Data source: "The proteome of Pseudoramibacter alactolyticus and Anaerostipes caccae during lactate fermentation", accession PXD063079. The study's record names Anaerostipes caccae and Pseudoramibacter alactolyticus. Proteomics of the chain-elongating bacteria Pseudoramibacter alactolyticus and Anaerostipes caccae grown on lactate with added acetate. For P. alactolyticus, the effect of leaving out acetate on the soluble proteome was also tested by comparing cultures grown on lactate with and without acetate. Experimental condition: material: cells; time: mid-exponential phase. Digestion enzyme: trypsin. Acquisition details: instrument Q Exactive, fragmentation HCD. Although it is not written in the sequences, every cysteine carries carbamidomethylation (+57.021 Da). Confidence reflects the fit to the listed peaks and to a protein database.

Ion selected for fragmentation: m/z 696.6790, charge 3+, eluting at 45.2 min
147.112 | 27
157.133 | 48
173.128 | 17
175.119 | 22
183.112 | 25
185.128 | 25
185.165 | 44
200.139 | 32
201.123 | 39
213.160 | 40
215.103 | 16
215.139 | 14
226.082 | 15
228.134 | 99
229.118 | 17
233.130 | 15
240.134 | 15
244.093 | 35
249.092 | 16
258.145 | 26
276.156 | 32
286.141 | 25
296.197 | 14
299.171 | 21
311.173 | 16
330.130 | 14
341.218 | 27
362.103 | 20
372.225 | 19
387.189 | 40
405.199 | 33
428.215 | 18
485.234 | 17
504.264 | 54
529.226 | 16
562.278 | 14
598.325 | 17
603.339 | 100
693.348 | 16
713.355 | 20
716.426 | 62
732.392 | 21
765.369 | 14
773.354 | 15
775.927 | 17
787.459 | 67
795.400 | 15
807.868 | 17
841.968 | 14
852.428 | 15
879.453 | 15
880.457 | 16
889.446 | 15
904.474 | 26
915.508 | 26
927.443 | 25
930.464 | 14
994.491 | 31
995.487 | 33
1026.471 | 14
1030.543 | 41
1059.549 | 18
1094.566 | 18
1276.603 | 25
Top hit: AINEGLDVDMDQAIVVEEK
Confidence in the match: firm, 99%
PTMs: none
Molecular formula: C88H146N22O34S
Theoretical neutral mass: 2087.0093 Da
Precursor mass error: +2.8 ppm
Share of listed intensity explained: 67%
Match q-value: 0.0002
Organism: Anaerostipes caccae
Neutral mass: 2087.015 Da
Order not fixed by the main ion series: A1-I2
Labelled peaks:
mz,ion
147.112,y1+
157.133,a2+
185.128,b2+
185.165,internal-IV-CO
200.139,internal-IN-CO
201.123,internal-LD-CO
213.160,internal-IV
215.103,internal-DV
226.082,internal-NE-H2O
228.134,internal-IN
229.118,internal-LD
244.093,internal-NE
258.145,y2-H2O+
276.156,y2+
286.141,internal-GLD
299.171,b3+
330.130,internal-DVD
362.103,internal-DMD
387.189,y3-H2O+
405.199,y3+
428.215,b4+
485.234,b5+
504.264,y4+
598.325,b6+
603.339,y5+
713.355,b7+
716.426,y6+
787.459,y7+
795.400,b8-NH3+
915.508,y8+
927.443,b9+
1030.543,y9+
1276.603,y11+